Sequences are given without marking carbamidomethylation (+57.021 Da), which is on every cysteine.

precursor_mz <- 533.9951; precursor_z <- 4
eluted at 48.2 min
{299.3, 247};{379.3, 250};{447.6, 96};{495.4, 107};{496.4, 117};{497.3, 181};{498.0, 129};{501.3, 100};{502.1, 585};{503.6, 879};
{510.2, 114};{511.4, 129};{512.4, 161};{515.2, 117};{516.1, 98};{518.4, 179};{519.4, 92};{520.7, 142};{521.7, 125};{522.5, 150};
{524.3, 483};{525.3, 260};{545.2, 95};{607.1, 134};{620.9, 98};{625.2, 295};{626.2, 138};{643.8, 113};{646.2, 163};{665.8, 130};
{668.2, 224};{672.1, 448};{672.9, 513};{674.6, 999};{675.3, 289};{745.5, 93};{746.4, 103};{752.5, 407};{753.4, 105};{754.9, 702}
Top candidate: MHSVGICGSDVHYWEHGR[+6.0201] [0.85]
Modifications: a heavy SILAC label on R18; Molecular formula: C85[13C]6H131N29O27S2; Theoretical neutral mass: 2131.9412 Da; Precursor error: +4.7 ppm; Bond coverage: 3 of 17; From protein: Sorbitol dehydrogenase (Sord, Q64442); Observed mass: 2131.951 Da; Order not fixed by the main ion series: M1-G5, G8-R18
Explained peaks:
503.6: y12+++
512.4: b5
625.2: b6
626.2: b6 isotope
674.6: y11++
754.9: y12++

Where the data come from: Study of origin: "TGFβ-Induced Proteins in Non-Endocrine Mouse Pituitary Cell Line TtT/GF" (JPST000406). Material from Mus musculus was analysed. The sample: strain: TtT/GF; material: cultured cells; silac mix: vehicle (light) and SB431542 TGFβ receptor I inhibitor (heavy); fraction: fraction 14. Digestion of the proteins employed trypsin. Instrument | LTQ Orbitrap. Fragment tolerance: 0.5 m/z.